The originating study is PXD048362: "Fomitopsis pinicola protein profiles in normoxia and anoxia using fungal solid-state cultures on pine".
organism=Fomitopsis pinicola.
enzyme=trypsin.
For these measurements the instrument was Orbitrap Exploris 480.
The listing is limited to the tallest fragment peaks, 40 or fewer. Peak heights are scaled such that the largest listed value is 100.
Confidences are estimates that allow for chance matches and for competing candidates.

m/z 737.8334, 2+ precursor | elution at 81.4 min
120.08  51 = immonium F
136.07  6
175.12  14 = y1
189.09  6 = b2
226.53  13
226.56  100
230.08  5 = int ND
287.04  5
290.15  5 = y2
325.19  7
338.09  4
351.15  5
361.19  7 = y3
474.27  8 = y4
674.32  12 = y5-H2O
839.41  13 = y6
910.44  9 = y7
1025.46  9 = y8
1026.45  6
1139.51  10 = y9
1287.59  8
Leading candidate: STFNDAFW(diox)LADR
Estimated probability: 90%
PTMs: dioxidation on W8 | Precursor mass error: -0.1 ppm | Intensity explained: 49% | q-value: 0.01 | From protein: Alpha-L-rhamnosidase six-hairpin glycosidase domain-containing protein (FOMPIDRAFT_145400, S8DQD7) | Location: 420-431 | Measured neutral mass: 1473.652 Da